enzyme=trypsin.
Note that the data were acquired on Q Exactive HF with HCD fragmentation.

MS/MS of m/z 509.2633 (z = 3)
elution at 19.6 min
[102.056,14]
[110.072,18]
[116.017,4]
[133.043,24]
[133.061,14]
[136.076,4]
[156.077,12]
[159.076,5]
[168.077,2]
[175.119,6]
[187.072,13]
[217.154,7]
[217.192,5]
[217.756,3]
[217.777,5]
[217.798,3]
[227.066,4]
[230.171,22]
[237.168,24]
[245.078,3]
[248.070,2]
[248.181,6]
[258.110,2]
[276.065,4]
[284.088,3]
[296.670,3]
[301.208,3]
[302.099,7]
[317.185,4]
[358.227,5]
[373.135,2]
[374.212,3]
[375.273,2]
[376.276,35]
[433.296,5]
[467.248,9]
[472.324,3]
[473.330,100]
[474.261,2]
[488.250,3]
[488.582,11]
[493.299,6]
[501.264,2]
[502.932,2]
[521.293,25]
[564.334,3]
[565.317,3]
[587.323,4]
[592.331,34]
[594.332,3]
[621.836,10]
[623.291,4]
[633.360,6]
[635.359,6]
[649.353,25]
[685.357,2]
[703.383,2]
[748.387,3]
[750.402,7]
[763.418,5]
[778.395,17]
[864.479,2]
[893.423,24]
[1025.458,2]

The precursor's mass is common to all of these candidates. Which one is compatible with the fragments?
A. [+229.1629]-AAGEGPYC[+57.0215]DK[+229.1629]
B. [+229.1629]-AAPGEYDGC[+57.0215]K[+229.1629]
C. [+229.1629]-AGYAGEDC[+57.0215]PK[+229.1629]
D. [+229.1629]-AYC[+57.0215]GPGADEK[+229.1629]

Answer: C
In terms of matched b and y ions, the counts are 2 for A, 2 for B, 13 for C and 2 for D.

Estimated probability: 99%
Fragment ions: 473.33 is y2, 376.28 is y1, 592.33 is b4, 521.29 is b3, 649.35 is b5, 133.04 is Imm-C(cam), 893.42 is b7, 237.17 is y2²⁺, 230.17 is tag ion, 778.40 is b6, 102.06 is Imm-E, 187.07 is internal GE, 750.40 is a6, 302.10 is internal GED, 493.30 is a3, 633.36 is y3, 159.08 is internal GE-CO, 358.23 is b2, 317.19 is y3²⁺, 227.07 is internal ED-H2O, 276.07 is internal DC[+57.0215], 136.08 is Imm-Y, 748.39 is y4, 564.33 is a4, 301.21 is b1, 245.08 is internal ED, 284.09 is internal GED-H2O, 258.11 is internal AGE, 373.14 is internal AGED, 248.07 is internal DC[+57.0215]-CO